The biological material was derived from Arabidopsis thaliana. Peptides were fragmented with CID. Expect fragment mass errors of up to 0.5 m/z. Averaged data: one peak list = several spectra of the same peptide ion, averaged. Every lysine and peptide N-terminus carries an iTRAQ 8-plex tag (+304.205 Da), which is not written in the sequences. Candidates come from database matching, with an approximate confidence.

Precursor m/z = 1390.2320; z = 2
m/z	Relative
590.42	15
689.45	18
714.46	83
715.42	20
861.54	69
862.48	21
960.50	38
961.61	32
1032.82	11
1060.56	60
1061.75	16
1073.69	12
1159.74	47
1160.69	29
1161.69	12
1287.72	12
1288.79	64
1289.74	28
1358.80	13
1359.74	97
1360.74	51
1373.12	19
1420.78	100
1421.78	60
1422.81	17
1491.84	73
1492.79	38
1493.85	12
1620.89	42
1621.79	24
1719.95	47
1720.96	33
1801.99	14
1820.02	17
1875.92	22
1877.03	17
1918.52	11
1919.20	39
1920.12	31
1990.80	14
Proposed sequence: GVEVTNGVVEAPYSIVFPQAENR
Est. probability: 99%
Competing matches: none found
Modified residues: only the fixed ones
Molecular formula: C117[13C]7H195N32[15N]O39
Backbone bonds with an ion: 12 of 22
Species: Arabidopsis thaliana
Order not shown by the fragments: G1-E3, T5-N6, G7-V8, P12-Y13, P18-R23
Matched peaks:
m/z 714.46: y6
m/z 861.54: y7
m/z 960.50: y8
m/z 1073.69: y9
m/z 1160.69: y10
m/z 1420.78: y12
m/z 1491.84: y13
m/z 1620.89: y14
m/z 1719.95: y15
m/z 1875.92: y17
m/z 590.42: b3
m/z 689.45: b4
m/z 1060.56: b8
m/z 1159.74: b9
m/z 1288.79: b10
m/z 1359.74: b11
m/z 1820.02: b15
m/z 1919.20: b16
m/z 1032.82: a8
m/z 1801.99: y16-NH3 or b15-H2O
m/z 715.42: y6+i
m/z 862.48: y7+i
m/z 1061.75: b8+i
m/z 1161.69: y10+i
m/z 1289.74: b10+i
m/z 1360.74: b11+i
m/z 1421.78: y12+i
m/z 1492.79: y13+i
m/z 1621.79: y14+i
m/z 1720.96: y15+i
m/z 1877.03: y17+i
m/z 1920.12: b16+i